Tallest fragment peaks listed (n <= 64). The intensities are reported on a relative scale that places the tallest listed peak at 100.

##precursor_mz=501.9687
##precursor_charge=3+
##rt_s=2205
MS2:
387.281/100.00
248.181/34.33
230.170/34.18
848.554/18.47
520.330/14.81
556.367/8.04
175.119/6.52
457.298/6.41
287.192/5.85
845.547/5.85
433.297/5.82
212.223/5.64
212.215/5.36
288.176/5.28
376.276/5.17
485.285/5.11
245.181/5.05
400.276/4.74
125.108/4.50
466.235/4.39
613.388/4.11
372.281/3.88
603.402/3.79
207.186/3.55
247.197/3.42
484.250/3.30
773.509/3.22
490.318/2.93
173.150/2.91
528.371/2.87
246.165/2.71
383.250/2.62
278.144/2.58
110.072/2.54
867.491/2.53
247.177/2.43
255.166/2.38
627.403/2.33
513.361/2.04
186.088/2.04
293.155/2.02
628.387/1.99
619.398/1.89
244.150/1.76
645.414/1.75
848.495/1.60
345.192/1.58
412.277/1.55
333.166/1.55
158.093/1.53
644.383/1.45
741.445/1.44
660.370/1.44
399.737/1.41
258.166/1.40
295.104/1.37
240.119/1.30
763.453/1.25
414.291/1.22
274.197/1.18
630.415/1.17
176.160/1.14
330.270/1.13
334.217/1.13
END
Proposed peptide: [TMT6plex]-GIGVGQGSVSGK[TMT6plex] (near certain, 99%)
Elemental formula: C59[13C]8H116N16[15N]2O20
Theoretical neutral mass: 1502.8822 Da
Error: +1.4 ppm
Share of listed intensity explained: 27%
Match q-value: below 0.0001
Source protein: Pyruvate kinase (Synpcc7942_0098, Q31S39)
Location: 481-492
Fragment assignments:
376.276,y1+
433.297,y2+
520.330,y3+
619.398,y4+
763.453,y6+
287.192,b1+
400.276,b2+
457.298,b3+
556.367,b4+
613.388,b5+
741.445,b6+
867.491,b8-H2O+
372.281,a2+
528.371,a4+
230.170,intact tag

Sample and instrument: Sample: Synechococcus elongatus PCC 7942 = FACHB-805. Experimental condition: strain: PCC 7942; method: TMT labelling, nanoLC-MS/MS Q Exactive HF-X, HCD DDA; mixed conditions: uninduced, 2 h induced, 4 h induced degron system (3 replicates each). The enzyme used for digestion was trypsin.